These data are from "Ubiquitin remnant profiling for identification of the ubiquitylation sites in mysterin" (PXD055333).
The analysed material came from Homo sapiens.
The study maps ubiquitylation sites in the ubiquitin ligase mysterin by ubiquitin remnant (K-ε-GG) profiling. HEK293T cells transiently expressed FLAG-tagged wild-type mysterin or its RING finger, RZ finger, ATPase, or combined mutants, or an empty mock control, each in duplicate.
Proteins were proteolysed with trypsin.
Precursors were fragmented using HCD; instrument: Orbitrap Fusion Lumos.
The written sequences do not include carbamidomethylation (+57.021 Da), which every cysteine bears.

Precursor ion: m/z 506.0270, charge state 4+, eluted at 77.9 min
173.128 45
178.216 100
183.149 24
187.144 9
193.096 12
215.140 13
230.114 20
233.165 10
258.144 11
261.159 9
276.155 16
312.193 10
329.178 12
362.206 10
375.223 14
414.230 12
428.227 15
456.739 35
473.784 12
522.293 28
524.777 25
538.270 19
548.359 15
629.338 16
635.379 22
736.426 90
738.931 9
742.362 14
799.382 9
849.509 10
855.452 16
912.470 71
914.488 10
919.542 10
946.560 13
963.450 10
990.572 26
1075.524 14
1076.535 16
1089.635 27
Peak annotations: IT-CO internal at 187.14 | IT internal at 215.14 | FI-CO internal at 233.17 | y2-H2O at 258.14 | FI internal at 261.16 | y2 at 276.16 | PIT internal at 312.19 | TLF internal at 362.21 | y3 at 375.22 | b6^2 at 428.23 | b7^2 at 456.74 | y8^2 at 473.78 | y4 at 522.29 | b8^2 at 538.27 | y5 at 635.38 | y6 at 736.43 | b5 at 742.36 | y7 at 849.51 | b6 at 855.45 | b7 at 912.47 | y8 at 946.56 | b8 at 1075.52 | b8 13C at 1076.54
Best hit: K(+114.04)HSQFIGYPITLFVEK 99%
PTMs: a diglycine remnant of ubiquitin on K1; Monoisotopic mass: 2020.0782 Da; Error: +0.3 ppm; Bonds covered: 10 of 15; Observed mass: 2020.079 Da; Order not fixed by the main ion series: K1-F5, E15-K16